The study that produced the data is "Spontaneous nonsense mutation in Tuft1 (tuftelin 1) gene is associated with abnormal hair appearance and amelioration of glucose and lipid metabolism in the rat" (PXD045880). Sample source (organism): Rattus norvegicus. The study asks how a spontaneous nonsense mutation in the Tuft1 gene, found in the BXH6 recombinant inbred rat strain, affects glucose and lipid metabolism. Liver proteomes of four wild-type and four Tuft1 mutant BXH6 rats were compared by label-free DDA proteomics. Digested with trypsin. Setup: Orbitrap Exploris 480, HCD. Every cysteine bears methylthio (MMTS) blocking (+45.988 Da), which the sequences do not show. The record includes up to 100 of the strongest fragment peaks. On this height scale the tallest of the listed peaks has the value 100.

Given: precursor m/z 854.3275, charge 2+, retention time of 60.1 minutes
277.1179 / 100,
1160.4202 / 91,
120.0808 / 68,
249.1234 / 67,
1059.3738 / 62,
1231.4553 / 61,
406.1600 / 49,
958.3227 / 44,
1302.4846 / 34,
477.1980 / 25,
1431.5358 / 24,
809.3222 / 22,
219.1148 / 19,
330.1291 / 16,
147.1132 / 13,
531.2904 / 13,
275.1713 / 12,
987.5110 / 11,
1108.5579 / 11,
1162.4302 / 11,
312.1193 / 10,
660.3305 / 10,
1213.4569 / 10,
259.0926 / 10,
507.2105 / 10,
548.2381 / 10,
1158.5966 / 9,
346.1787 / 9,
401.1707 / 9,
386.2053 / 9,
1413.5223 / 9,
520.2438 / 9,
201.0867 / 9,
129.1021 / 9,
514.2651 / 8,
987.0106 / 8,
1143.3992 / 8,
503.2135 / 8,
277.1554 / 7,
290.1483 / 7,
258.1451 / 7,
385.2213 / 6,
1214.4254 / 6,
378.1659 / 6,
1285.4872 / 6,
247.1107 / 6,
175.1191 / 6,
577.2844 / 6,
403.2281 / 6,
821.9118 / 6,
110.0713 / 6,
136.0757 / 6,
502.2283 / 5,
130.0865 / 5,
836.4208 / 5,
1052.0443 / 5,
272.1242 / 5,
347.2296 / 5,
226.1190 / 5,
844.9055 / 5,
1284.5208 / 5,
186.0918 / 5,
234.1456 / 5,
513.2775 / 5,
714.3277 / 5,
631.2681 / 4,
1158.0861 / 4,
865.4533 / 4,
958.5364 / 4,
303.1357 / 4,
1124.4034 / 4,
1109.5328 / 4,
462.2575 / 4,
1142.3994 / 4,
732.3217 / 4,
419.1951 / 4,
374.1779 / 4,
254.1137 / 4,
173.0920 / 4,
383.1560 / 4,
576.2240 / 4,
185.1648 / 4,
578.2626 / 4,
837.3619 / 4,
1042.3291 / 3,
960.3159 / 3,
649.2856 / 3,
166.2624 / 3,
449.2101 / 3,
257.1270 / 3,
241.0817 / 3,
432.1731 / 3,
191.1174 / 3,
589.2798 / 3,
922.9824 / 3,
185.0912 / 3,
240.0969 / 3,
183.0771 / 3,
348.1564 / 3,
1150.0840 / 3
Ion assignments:
147.1132 → y1+ +K
275.1713 → y2+ +Q
403.2281 → y3+ +Q
531.2904 → y4+ +Q
660.3305 → y5+ +E
809.3222 → y6+ +C
958.3227 → y7+ +C
1059.3738 → y8+ +T
1160.4202 → y9+ +T
1231.4553 → y10+ +A
1302.4846 → y11+ +A
1431.5358 → y12+ +E
277.1179 → b2+ +FE
406.1600 → b3+ +E
477.1980 → b4+ +A
548.2381 → b5+ +A
649.2856 → b6+ +T
129.1021 → y1-H2O+
130.0865 → y1-NH3+
258.1451 → y2-NH3+
385.2213 → y3-H2O+
386.2053 → y3-NH3+
513.2775 → y4-H2O+
514.2651 → y4-NH3+
1142.3994 → y9-H2O+
1143.3992 → y9-NH3+
1213.4569 → y10-H2O+
1214.4254 → y10-NH3+
1413.5223 → y12-H2O+
631.2681 → b6-H2O+
732.3217 → b7-H2O+
249.1234 → a2+
378.1659 → a3+
520.2438 → a5+
173.0920 → internal AT
183.0771 → internal EA-H2O
201.0867 → internal EA
241.0817 → internal EE-H2O
254.1137 → internal EAA-H2O
259.0926 → internal EE
272.1242 → internal EAA
312.1193 → internal EEA-H2O
330.1291 → internal EEA
120.0808 → imm F
Matches:
1. FEEAATTCCEQQQK, firm
Modified residues: only the fixed ones | Calculated monoisotopic mass: 1706.6408 Da | Matched intensity: 74% | From protein: Afamin (Afm, P36953) | Location: 185-198 | Taxon: Rattus norvegicus | Observed mass: 1706.640 Da | Residues the ladder does not order: F1-E2